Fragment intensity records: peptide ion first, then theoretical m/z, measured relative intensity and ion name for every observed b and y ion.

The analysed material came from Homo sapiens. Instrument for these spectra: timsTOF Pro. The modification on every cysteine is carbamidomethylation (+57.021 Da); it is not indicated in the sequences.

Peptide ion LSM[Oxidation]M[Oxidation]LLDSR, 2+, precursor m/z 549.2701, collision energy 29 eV
* 377.178,9999 "y3"
* 490.262,8798 "y4"
* 750.381,7699 "y6"
* 897.417,6098 "y7"
* 984.449,4599 "y8"

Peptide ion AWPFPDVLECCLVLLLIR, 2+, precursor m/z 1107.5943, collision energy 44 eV
* 258.124,7953 "b2"
* 288.203,4880 "y2"
* 355.176,9999 "b3"
* 401.287,2350 "y3"
* 502.245,7167 "b4"
* 514.371,5302 "y4"
* 599.298,6386 "b5"
* 627.455,9999 "y5"
* 714.325,4216 "b6"
* 813.393,4035 "b7"
* 839.608,3735 "y7"
* 926.477,1566 "b8"
* 999.638,4519 "y8"
* 1055.520,5722 "b9"
* 1215.550,2951 "b10"
* 1401.796,3613 "y11"

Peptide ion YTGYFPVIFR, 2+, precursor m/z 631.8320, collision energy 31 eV
* 265.118,2218 "b2"
* 322.140,3969 "b3"
* 485.203,2179 "b4"
* 534.340,2062 "y4"
* 631.393,6694 "y5"
* 632.271,2646 "b5"
* 778.461,3618 "y6"
* 828.393,3540 "b7"
* 941.477,3112 "b8"
* 941.524,2995 "y7"
* 998.546,9999 "y8"
* 1099.594,2451 "y9"